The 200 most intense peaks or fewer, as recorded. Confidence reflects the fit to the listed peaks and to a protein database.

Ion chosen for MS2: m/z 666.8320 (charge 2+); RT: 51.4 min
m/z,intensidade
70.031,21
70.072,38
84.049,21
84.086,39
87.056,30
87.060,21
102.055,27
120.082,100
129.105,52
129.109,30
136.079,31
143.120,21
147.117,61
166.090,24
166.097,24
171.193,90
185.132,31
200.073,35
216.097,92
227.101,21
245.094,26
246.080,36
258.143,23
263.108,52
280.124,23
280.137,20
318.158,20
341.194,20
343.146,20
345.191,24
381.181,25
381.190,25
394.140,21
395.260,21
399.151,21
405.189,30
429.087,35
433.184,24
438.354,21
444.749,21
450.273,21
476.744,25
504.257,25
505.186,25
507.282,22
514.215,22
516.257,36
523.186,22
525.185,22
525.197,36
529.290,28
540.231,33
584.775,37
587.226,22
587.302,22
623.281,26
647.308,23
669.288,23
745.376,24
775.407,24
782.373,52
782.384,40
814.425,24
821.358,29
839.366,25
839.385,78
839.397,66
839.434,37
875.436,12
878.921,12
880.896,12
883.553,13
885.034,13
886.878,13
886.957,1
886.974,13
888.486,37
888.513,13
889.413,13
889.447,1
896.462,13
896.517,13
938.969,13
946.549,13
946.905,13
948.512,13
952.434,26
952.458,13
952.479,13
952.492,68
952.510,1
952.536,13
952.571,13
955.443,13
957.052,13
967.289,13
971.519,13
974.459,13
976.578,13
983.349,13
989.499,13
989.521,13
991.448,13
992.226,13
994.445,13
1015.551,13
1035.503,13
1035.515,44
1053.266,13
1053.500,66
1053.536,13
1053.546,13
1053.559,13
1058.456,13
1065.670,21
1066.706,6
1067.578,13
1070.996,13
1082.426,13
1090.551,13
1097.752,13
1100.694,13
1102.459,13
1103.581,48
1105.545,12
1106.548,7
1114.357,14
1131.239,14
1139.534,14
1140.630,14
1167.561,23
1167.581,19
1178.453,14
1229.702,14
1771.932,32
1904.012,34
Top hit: KEM(+15.99)YTLGITNF
Certainty: 99%
Not ruled out: none in contention
PTMs: oxidation on M3
Molecular formula: C60H93N13O19S
Mass error: +4.7 ppm
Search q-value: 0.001
Source protein: Actin-related protein 2/3 complex subunit 3 (ARPC3, O15145)
Taxon: Homo sapiens
Observed mass: 1331.649 Da
Annotated peaks: 87.056 is imm N, 102.055 is imm E, 120.082 is imm F, 258.143 is b2, 280.124 is y2, 381.181 is y3, 476.744 is b8^2, 669.288 is b5, 782.373 is b6, 839.397 is b7, 888.486 is b8-CH4SO, 952.492 is b8, 1035.515 is b9-H2O, 1053.536 is b9, 1167.581 is b10

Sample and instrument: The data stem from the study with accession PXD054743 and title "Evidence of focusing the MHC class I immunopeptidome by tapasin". Sampled organism(s): Homo sapiens. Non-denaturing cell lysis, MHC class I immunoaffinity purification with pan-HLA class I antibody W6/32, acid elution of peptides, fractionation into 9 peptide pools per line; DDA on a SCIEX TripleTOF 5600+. Recorded for this sample: strain: LCL 721.220; material: B-lymphoblast cell line; genotype: HLA-B*44:05 with tapasin; extract: MHC class I immunoaffinity purified peptides, acid eluted; fraction: 6. Digestion: none; peptides measured without protease treatment. The peptides were measured on TripleTOF 5600.